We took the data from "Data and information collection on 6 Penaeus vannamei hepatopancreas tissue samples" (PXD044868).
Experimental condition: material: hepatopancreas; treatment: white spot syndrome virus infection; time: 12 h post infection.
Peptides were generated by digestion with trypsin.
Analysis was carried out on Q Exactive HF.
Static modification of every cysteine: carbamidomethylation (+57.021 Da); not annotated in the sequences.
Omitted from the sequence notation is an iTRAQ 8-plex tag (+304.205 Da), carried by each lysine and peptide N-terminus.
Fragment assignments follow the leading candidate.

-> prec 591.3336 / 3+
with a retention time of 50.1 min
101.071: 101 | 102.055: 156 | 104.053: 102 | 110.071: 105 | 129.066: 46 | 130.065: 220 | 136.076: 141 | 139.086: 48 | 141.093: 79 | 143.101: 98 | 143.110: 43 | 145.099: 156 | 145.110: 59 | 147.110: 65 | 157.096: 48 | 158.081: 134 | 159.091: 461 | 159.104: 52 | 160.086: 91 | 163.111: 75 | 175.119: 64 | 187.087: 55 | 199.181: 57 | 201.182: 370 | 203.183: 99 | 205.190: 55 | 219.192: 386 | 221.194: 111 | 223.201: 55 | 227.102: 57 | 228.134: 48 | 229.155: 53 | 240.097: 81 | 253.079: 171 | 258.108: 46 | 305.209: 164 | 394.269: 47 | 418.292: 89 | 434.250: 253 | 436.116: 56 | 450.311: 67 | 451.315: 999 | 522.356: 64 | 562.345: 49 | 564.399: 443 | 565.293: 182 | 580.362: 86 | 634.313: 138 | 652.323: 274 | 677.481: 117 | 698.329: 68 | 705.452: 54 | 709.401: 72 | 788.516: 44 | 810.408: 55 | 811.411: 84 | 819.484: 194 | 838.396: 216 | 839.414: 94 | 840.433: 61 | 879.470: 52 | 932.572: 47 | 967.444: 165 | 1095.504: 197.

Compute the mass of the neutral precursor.
1770.979 Da, found by subtracting 1.00728 from the m/z and multiplying the difference by 3.

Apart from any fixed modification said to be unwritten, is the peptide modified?
No modification to report.

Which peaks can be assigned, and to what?
451.315 y1 +K | 564.399 y2 +I | 677.481 y3 +L | 434.250 b1 +E | 565.293 b2 +M | 652.323 b3 +S | 838.396 b4 +W | 967.444 b5 +E | 1095.504 b6 +Q | 788.516 y4-NH3 | 634.313 b3-H2O | 810.408 a4 | 240.097 internal EQ-H2O | 258.108 internal EQ | 101.071 immonium Q | 102.055 immonium E | 104.053 immonium M | 159.091 immonium W | 305.209 intact tag

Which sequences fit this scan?
EMSWEQLIK
Posterior probability: 0.99

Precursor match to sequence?
Against the calculated m/z of 591.3339, the error is -0.6 ppm.

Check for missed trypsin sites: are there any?
Count: 0.

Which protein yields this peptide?
Aldehyde oxidase/xanthine dehydrogenase a/b hammerhead domain-containing protein (C7M84_013568, A0A423SVY7), residues 541 to 549.

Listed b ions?
b1, b2, b3, b4, b5 and b6.